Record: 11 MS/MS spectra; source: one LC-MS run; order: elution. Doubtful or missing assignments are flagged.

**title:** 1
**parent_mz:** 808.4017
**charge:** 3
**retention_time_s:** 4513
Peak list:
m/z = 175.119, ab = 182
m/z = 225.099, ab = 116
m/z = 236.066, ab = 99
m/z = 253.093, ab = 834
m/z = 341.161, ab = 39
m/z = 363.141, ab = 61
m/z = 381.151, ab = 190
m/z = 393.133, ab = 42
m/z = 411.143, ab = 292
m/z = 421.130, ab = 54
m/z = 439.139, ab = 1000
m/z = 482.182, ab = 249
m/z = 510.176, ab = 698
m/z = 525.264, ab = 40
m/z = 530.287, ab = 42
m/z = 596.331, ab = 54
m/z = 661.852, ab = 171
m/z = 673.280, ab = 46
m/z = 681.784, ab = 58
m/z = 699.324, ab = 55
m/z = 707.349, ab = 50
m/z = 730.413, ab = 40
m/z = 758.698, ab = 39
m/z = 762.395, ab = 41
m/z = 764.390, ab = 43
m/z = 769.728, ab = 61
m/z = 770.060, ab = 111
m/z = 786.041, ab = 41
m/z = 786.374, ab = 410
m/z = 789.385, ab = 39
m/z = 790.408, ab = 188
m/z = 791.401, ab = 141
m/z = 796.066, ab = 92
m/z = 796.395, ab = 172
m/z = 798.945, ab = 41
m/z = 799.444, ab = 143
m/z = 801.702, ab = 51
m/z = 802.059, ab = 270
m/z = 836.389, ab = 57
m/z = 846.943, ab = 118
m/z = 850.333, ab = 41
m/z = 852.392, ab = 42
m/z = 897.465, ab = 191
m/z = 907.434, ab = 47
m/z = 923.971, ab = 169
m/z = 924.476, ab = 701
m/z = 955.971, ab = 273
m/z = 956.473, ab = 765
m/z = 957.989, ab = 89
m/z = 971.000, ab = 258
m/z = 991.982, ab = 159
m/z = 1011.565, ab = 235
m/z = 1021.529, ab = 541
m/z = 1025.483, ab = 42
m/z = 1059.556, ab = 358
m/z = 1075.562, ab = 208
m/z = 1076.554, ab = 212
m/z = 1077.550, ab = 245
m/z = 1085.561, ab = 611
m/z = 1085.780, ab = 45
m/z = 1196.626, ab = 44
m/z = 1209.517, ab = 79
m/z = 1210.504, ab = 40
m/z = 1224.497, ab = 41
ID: DHQTFTIQEMPERAPAGQLPR picked at isotope +1 (fairly high)
Calculated mass: 2421.1859 Da; Backbone bonds with an ion: 10 of 20
Ions assigned: b2 253.09; y19 2+ 1085.56; y18 2+ 1021.53; p-H2O 3+ 802.06; y17 2+ 971.00; y19-H2O 2+ 1076.55; y16 2+ 897.47; b3 381.15; y14 2+ 790.41; y1 175.12; y12 2+ 661.85; y15 2+ 846.94; a2 225.10; y20 3+ 13C 770.06; y20 3+ 769.73; b3-H2O 363.14; y11 2+ 596.33

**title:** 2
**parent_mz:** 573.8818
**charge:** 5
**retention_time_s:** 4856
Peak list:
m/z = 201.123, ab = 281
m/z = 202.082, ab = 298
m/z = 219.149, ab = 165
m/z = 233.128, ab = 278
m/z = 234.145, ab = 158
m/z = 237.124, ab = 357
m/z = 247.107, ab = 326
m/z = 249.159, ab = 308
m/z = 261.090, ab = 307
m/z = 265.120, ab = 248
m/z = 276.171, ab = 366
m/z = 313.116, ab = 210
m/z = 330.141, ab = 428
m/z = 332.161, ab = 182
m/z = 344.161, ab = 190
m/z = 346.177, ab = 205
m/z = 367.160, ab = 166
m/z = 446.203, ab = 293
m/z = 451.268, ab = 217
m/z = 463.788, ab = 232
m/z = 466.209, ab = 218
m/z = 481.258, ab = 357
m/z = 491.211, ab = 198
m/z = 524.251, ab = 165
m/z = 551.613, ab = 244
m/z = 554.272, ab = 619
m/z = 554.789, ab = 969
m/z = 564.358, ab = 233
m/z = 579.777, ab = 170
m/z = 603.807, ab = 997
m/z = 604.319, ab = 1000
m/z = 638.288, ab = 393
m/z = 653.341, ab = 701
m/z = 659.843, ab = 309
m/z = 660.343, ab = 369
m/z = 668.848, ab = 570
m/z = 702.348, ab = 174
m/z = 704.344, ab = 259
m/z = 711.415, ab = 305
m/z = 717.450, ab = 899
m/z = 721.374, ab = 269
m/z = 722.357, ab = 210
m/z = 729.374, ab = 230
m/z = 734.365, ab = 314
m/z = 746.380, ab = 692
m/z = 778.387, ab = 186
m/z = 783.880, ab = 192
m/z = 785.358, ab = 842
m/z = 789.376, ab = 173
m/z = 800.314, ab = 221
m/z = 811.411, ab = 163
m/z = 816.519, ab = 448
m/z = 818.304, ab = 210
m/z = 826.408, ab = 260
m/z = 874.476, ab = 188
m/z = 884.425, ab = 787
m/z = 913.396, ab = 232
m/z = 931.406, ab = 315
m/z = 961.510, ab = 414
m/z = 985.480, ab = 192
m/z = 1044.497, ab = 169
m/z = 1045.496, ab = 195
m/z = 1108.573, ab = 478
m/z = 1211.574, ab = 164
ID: FKPAYNPYTEPSMEVFSYHEGLKK picked at isotope +3 (medium); or FKPAYN[+0.9840]PYTEPSMEVFSYHEGLKK picked at isotope +2 (very low)
Either deamidation, or the instrument picked a heavier isotope.
Ions assigned (top candidate): y10 2+ 604.32; y9 2+ 554.79; y11 2+ 668.85; y9 1108.57; y8 961.51; y11-NH3 2+ 660.34; b2 276.17; y8 2+ 481.26; y12 2+ 734.37; y11-H2O 2+ 659.84; y6 711.42; PAYN internal 446.20; b6 721.37; y14 2+ 826.41; b6-NH3 704.34; PYTE internal 491.21; y7 874.48; PAY internal 332.16; b10 1211.57

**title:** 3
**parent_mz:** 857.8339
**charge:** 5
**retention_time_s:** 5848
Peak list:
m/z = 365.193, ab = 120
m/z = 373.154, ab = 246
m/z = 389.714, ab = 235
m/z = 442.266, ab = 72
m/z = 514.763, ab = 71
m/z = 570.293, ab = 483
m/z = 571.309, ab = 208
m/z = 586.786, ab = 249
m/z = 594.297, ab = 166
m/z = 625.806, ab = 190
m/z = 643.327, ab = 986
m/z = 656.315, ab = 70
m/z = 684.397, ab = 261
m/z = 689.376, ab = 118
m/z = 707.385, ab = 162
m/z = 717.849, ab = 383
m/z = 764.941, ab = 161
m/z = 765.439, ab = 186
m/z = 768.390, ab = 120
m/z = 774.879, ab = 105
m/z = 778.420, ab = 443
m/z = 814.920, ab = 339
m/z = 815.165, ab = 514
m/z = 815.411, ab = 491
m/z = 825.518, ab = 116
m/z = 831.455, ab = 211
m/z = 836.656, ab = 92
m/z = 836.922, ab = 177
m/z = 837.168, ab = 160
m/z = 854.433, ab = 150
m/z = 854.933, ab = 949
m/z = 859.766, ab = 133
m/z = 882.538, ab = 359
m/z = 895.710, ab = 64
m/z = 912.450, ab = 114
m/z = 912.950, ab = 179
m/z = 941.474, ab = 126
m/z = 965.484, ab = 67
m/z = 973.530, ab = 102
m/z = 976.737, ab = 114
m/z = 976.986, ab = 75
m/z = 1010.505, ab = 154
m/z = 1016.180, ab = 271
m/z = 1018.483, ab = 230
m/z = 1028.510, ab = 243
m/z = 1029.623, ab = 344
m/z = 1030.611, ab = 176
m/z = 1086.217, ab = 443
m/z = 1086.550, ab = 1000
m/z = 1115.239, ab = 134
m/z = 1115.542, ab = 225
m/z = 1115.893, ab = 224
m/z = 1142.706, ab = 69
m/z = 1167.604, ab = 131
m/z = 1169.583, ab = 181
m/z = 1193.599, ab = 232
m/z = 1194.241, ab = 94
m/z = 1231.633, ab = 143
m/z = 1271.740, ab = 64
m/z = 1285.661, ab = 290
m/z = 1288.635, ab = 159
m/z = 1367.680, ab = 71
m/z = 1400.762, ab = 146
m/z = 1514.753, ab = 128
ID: HNIQTIAYSPLGSLDRPWAKPDDPHVMRDPTMVALADR picked at isotope +1 (low)
Ions assigned: y29 3+ 13C 1086.55; y15 2+ 854.93; y15 3+ 570.29; y29 3+ 1086.22; b7 778.42; y27 3+ 1016.18; b9 1028.51; b7 2+ 389.71; y18 2+ 1018.48; y31 3+ 1169.58; y16 2+ 13C 912.95; b5 594.30; b6 707.39; b23 2+ 1288.64; b9-H2O 1010.51; y30 3+ 1115.24; y27-H2O 2+ 1514.75; b8 941.47; b3 365.19; b6-H2O 689.38; y16 2+ 912.45; b9 2+ 514.76

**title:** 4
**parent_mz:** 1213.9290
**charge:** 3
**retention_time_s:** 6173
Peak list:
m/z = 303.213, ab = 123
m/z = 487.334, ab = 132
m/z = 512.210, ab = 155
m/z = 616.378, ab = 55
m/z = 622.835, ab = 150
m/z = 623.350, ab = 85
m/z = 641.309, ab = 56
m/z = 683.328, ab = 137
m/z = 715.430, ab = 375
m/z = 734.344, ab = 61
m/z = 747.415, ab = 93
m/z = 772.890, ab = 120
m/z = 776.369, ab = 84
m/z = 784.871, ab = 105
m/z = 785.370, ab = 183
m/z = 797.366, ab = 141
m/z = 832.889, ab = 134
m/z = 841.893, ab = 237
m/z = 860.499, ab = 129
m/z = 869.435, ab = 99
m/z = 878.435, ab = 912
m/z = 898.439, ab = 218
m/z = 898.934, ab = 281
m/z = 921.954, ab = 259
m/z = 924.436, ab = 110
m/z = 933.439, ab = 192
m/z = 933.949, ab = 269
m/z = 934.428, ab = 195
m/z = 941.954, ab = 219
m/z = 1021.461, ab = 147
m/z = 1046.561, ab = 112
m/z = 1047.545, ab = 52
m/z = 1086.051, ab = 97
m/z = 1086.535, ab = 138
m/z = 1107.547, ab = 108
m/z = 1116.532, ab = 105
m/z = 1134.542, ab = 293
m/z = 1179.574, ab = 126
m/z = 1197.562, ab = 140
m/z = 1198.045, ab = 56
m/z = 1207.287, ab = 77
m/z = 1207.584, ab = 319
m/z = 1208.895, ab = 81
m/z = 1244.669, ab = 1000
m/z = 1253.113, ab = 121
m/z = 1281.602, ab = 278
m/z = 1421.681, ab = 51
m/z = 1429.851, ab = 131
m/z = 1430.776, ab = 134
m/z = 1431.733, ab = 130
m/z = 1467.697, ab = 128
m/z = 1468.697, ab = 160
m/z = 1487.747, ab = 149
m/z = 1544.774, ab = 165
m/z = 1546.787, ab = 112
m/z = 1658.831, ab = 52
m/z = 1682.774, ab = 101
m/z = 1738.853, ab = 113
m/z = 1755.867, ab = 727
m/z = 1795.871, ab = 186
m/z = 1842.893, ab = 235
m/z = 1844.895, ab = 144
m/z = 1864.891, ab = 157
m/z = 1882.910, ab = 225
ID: FNGGGHLNHSIFWTNLSPNGGGEPTGELMEAIKR picked at isotope +2 (high)
Calculated mass: 3636.7532 Da; Backbone bonds with an ion: 21 of 33
Ions assigned: y11 1244.67; y17 2+ 878.44; y17 1755.87; p-NH3 3+ 1207.58; b11 1134.54; b16 2+ 13C 898.93; b12 1281.60; b17-NH3 2+ 13C 933.95; y18 2+ 921.95; b15 2+ 841.89; y18 1842.89; b17 1882.91; b17 2+ 941.95; b16 2+ 898.44; b9 934.43; b17-NH3 2+ 933.44; b16 1795.87; b14 2+ 13C 785.37; y15 1544.77; b13 13C 1468.70; b17-H2O 1864.89; PNGGGE internal 512.21; y11 2+ 622.84; y14 1487.75; b10 1021.46; b8 797.37; b23 2+ 1197.56; b7 683.33; b15-H2O 2+ 832.89; y4 487.33; y7 860.50; b13 1467.70; y2 303.21; y15 2+ 772.89; y17-NH3 1738.85; y9 1046.56; b11-H2O 1116.53; b14 2+ 784.87; b15 1682.77; y17-H2O 2+ 869.44; y21 2+ 1086.05; y6 747.42; b14-NH3 2+ 776.37; b13 2+ 734.34; b12 2+ 641.31; y5 616.38; y16 1658.83

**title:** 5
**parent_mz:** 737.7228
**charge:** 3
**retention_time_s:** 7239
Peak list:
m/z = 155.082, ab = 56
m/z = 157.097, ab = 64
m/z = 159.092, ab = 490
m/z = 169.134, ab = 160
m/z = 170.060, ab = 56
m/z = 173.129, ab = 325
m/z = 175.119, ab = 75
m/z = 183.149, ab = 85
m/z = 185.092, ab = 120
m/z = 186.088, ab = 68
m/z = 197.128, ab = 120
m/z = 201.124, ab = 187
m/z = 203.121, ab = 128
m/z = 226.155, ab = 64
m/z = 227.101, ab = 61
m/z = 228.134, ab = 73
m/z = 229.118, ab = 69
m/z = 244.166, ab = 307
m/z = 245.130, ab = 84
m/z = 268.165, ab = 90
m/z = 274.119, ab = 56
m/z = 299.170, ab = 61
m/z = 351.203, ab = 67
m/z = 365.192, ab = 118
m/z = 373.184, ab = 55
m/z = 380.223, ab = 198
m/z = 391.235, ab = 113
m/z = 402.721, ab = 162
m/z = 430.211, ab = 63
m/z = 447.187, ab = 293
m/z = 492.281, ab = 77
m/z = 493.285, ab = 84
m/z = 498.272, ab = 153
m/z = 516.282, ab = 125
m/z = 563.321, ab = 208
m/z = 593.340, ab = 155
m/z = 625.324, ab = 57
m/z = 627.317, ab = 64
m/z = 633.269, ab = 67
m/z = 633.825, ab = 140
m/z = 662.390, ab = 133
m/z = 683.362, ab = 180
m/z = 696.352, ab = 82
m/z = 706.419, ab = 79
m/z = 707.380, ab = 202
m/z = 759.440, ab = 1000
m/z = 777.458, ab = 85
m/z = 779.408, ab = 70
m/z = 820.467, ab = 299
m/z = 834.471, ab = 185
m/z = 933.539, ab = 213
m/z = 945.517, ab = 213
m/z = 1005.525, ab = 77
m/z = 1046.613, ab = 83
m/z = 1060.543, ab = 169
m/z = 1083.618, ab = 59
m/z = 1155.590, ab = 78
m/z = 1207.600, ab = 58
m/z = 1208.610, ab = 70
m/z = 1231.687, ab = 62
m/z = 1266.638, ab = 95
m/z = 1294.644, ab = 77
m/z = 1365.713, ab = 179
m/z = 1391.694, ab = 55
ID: [+43.0058]-AIHKVDIPSFDWPVATFPK (fairly high)
Calculated mass: 2210.1524 Da; Backbone bonds with an ion: 15 of 18
Ions assigned: y7 759.44; W immonium 159.09; y2 244.17; b7 820.47; PSFD internal 447.19; y8 945.52; y5 563.32; b6 707.38; y7 2+ 380.22; DI-CO internal 201.12; y9 1060.54; PV-CO internal 169.13; b11 2+ 633.83; y6 662.39; PVATF internal 516.28; PS internal 185.09; PV internal 197.13; b3 365.19; y3 391.24; b11 1266.64; PVA internal 268.17; FP internal 245.13; b4 493.29; y12 2+ 696.35; y11 1294.64; y4 492.28; b2 228.13; y10 13C 1208.61; DI internal 229.12; PSFDW internal 633.27; PS-CO internal 157.10; y2-H2O 226.16; y10 1207.60; y12 1391.69

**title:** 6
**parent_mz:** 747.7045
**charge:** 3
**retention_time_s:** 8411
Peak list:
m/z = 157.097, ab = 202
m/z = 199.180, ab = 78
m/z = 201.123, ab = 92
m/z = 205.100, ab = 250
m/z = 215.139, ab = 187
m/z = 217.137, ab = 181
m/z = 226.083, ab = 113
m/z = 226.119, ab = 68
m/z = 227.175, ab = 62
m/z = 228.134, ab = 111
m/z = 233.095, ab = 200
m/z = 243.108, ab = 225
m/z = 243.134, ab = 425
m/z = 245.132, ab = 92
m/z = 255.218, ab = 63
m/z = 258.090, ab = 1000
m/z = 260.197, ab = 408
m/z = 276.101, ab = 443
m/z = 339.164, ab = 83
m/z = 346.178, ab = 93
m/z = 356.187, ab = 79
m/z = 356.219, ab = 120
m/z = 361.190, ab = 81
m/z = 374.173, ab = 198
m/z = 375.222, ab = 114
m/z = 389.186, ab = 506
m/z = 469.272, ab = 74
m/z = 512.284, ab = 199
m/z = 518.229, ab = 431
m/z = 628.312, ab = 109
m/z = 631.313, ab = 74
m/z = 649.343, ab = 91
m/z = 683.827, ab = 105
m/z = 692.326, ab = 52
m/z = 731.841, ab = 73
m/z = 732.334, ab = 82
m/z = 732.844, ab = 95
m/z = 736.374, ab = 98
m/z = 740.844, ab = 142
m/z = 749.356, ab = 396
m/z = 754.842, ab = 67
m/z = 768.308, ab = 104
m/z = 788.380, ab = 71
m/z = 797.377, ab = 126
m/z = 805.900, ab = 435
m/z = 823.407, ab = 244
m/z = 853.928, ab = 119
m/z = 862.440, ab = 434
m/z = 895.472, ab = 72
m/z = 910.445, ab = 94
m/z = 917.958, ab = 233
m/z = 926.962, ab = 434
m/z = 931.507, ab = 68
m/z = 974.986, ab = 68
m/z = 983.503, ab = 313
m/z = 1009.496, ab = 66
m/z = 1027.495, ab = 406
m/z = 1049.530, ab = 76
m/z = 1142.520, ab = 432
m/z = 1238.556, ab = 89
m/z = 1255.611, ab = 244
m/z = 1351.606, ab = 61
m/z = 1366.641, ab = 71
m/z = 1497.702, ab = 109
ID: [+43.0058]-TMLELLNQLDGFSSHHDIK (fairly high)
Calculated mass: 2240.0896 Da; Backbone bonds with an ion: 14 of 18
Ions assigned: b2-H2O 258.09; b3 389.19; b2 276.10; y14 2+ 805.90; y15 2+ 862.44; y16 2+ 926.96; y10 1142.52; b4 518.23; LE internal 243.13; y2 260.20; y9 1027.50; y13 2+ 749.36; y17 2+ 983.50; y7 823.41; y11 1255.61; y16-H2O 2+ 917.96; NQ internal 243.11; y4 512.28; MLE internal 374.17; LE-CO internal 215.14; ML-CO internal 217.14; y13-NH3 2+ 740.84; y14-NH3 2+ 797.38; LEL internal 356.22; y15-NH3 2+ 853.93; y3 375.22; LN internal 228.13; y11 2+ 628.31; y13 1497.70; y12-NH3 2+ 683.83; y6 736.37; ML internal 245.13; y5 649.34; a3 361.19; LL-CO internal 199.18; b5 631.31; y12-NH3 1366.64; y17-NH3 2+ 974.99; y9-H2O 1009.50; LL internal 227.18

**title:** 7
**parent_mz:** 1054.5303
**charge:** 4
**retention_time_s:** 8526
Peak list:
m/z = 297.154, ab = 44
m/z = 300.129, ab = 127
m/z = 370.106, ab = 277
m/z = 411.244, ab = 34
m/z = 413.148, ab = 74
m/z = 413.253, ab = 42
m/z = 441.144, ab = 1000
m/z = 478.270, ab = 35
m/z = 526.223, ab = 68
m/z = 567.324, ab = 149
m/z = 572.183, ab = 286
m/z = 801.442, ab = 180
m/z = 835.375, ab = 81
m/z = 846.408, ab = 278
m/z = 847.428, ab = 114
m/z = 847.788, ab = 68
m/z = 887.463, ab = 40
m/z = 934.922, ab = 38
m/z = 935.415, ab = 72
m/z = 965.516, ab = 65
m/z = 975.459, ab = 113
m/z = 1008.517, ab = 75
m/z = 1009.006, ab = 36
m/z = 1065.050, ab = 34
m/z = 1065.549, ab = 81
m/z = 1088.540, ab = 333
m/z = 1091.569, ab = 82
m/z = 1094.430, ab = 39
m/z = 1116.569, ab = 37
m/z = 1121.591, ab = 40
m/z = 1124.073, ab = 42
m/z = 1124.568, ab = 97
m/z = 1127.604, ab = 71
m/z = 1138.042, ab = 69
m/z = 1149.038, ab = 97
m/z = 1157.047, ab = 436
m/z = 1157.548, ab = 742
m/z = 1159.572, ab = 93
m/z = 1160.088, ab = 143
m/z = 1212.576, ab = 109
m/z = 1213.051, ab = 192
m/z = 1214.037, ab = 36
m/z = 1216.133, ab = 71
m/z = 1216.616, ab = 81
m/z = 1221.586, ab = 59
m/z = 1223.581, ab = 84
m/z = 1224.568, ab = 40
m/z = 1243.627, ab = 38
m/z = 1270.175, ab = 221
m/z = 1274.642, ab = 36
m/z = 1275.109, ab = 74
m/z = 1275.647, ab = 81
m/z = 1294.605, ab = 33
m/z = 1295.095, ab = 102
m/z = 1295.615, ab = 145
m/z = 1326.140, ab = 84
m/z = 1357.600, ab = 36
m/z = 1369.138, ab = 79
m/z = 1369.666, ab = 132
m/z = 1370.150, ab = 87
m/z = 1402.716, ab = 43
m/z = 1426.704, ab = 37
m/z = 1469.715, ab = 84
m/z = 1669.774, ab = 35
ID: KYSVWIGGSILASLSTFQQMWISKQEYDESGPAIVHR picked at isotope +3 (very low); or KYSVWIGGSILASLSTFQQMWISKQ[+0.9840]EYDESGPAIVHR picked at isotope +2 (very low); or KYSVWIGGSILASLSTFQQ[+0.9840]MWISKQEYDESGPAIVHR picked at isotope +2 (very low)
Either deamidation, or the instrument picked a heavier isotope.
Ions assigned (top candidate): b10 1091.57; y23 2+ 1369.14; y21 2+ 1275.11; y9 965.52; y11 1243.63; b4 478.27; y3 411.24

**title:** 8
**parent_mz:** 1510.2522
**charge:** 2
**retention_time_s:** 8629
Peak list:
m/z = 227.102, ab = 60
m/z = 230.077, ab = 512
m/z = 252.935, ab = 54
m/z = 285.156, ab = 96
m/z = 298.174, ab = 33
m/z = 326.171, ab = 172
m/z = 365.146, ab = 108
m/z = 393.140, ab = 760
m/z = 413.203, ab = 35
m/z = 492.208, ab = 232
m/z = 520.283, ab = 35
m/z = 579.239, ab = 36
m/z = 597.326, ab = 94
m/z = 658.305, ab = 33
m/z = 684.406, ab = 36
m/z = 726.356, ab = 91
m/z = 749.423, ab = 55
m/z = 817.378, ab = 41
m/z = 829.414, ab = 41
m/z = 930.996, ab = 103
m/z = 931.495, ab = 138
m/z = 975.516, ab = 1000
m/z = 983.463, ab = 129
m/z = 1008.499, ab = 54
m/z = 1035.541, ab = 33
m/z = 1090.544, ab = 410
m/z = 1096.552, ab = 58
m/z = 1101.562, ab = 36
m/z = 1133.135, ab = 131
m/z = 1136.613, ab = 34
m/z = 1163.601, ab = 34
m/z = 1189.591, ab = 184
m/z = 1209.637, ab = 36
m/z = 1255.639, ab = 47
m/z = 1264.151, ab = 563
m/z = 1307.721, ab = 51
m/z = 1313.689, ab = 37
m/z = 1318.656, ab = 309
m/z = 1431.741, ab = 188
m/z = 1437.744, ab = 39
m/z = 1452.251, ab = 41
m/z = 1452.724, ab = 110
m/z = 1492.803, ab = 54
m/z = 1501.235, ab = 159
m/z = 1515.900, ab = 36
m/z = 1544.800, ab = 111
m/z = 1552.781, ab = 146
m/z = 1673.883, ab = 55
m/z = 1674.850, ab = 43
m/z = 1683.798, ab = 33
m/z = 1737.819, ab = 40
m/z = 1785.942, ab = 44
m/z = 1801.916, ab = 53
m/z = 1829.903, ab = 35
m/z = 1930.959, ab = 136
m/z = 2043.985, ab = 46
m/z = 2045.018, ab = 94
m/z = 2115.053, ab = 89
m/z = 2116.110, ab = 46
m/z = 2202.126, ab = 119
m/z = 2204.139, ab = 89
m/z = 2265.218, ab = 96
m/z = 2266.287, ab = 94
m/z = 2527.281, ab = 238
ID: DNYVPEVSALEQELIEVDPETKEMLK picked at isotope +1 (high)
Calculated mass: 3017.4791 Da; Backbone bonds with an ion: 17 of 25
Ions assigned: y8 975.52; b3 393.14; y22 2+ 1264.15; b2 230.08; y9 1090.54; y11 1318.66; y22 2527.28; b4 492.21; y12 1431.74; y10 1189.59; VPE internal 326.17; p-NH3 2+ 1501.24; y16 1930.96; y19 2202.13; y13 1544.80; a3 365.15; PEVSAL internal 597.33; y18 2115.05; PE internal 227.10; y6 749.42; y14 1673.88; y15 1801.92; y22-NH3 2+ 1255.64; b18 2043.99; b7 817.38; y25 2+ 1452.25; y23 2+ 1313.69; y19 2+ 1101.56; y4 520.28; PEVS internal 413.20; b16 1829.90; b15-NH3 1683.80

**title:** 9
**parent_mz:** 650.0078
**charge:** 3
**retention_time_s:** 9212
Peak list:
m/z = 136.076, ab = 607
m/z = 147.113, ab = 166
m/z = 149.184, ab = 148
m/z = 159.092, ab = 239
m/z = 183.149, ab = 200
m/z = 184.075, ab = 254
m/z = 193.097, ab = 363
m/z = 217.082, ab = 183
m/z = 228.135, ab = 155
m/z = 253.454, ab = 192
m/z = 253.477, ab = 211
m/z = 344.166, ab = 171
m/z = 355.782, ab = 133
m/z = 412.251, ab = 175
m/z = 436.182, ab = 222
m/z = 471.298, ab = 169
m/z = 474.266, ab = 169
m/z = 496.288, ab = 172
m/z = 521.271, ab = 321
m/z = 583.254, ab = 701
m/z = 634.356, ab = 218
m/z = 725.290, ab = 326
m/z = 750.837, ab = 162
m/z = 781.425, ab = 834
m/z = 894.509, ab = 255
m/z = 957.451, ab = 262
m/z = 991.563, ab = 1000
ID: [+57.0215]-YSQFINFPIFLWTSK (medium)
Ions assigned: y8 991.56; y6 781.43; b4 583.25; Y immonium 136.08; a1 193.10; y4 521.27; b7 957.45; y7 894.51; b3 436.18; y5 634.36; y8 2+ 496.29; PIFL internal 471.30; y1 147.11; IN internal 228.14

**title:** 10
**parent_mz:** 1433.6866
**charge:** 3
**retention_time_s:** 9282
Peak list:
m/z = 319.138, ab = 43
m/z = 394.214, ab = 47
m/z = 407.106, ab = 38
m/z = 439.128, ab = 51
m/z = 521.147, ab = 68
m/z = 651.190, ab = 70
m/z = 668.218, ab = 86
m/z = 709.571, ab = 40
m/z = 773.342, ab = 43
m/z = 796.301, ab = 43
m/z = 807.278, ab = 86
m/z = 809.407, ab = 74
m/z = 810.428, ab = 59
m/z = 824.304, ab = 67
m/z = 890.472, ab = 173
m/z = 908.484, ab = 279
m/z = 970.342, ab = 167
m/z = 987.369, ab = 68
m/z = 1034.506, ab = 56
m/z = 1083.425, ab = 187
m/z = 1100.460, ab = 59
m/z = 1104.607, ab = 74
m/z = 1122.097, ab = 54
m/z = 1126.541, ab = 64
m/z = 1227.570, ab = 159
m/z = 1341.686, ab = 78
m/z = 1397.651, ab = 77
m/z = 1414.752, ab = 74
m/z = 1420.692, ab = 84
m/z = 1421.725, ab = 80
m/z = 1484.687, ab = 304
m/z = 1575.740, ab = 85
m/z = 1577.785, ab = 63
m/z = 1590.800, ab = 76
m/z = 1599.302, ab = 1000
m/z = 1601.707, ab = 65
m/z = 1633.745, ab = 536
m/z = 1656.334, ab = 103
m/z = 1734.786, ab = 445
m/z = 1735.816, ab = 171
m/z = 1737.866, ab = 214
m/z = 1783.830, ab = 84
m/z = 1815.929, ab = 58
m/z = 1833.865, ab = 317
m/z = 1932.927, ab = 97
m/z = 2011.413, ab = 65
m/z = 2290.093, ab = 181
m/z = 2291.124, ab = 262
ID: C[+57.0215]DMNFGVYIPPQAASEKVPVFYWLSGLTC[+57.0215]TEQNFVTK picked at isotope +2 (medium); or C[+57.0215]DMNFGVYIPPQ[+0.9840]AASEKVPVFYWLSGLTC[+57.0215]TEQNFVTK picked at isotope +1 (very low)
Either deamidation, or the instrument picked a heavier isotope.
Ions assigned (top candidate): y28 2+ 1599.30; y13 1484.69; b9-NH3 1083.43; y19 2290.09; b8-NH3 970.34; y10 1227.57; b5 668.22; b7-NH3 807.28; y12 1397.65; y28-NH3 2+ 1590.80; b5-NH3 651.19; b8 987.37; b4 521.15; b7 824.30; b9 1100.46; NFG internal 319.14; b3 407.11

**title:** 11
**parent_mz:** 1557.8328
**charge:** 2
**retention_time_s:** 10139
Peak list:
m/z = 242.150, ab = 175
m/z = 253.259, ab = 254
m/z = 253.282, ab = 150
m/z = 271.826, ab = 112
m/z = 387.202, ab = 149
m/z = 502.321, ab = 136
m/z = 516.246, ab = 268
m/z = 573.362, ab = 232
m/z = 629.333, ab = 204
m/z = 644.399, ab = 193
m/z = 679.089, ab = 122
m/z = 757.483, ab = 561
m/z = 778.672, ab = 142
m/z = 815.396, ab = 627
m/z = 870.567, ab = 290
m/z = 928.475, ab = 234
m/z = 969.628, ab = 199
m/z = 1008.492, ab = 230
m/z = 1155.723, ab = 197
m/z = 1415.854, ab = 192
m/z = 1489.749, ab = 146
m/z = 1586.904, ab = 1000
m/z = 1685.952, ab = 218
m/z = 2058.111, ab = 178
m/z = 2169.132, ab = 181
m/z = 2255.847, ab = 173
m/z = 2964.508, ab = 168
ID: ILC[+57.0215]ELADLQDQEVGDGTTSVVILAAELLK picked at isotope +1 (fairly high)
Calculated mass: 3112.6213 Da; Backbone bonds with an ion: 15 of 28
Ions assigned: y16 1586.90; b7 815.40; y7 757.48; y8 870.57; b4 516.25; b8 928.48; y5 573.36; y17 1685.95; b5 629.33; y9 969.63; y11 1155.72; y6 644.40; y21-NH3 2169.13; y20 2058.11; LQ internal 242.15; b3 387.20; y4 502.32

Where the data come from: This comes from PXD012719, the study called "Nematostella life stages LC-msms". Taxon: Nematostella vectensis. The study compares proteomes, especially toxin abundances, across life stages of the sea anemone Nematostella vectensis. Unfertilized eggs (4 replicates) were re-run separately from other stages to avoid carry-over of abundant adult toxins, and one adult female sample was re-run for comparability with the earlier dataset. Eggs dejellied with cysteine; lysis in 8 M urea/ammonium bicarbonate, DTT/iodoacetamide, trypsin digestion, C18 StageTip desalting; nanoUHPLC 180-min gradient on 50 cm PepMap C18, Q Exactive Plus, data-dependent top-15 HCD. Protein cleavage by trypsin. Fragmented by HCD.